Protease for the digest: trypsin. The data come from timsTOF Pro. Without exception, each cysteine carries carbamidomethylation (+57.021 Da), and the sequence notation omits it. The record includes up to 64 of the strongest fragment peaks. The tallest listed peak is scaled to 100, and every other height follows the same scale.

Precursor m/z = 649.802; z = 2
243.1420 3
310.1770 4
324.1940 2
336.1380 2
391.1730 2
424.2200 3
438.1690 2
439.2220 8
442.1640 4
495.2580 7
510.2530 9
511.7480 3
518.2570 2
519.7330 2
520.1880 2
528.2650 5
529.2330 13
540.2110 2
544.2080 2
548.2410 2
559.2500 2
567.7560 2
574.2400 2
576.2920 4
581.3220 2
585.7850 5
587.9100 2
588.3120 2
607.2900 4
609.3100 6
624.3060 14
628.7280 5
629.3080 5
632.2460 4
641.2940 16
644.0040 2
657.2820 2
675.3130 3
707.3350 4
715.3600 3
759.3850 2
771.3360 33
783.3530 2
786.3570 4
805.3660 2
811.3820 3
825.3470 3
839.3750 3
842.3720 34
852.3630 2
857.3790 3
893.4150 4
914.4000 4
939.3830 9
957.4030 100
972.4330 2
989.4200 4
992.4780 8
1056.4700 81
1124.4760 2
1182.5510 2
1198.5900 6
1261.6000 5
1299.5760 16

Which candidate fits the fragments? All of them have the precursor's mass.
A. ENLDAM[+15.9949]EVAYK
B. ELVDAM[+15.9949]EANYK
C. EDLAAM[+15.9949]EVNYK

B = ELVDAM[+15.9949]EANYK. b and y ions with a match: 3 for A, 11 for B and 3 for C.

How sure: 0.99
Peak identities:
mz,ion
310.1770,y2
324.1940,b3-H2O
424.2200,y3
439.2220,b4-H2O
495.2580,y4
510.2530,b5-H2O
519.7330,y9-H2O^2
528.2650,b5
624.3060,y5
641.2940,precursor-NH3^2
675.3130,b6
707.3350,y6-CH4SO
771.3360,y6
811.3820,b8-CH4SO
825.3470,y7-NH3
842.3720,y7
857.3790,b8-H2O
939.3830,y8-H2O
957.4030,y8
989.4200,b9
992.4780,y9-CH4SO
1056.4700,y9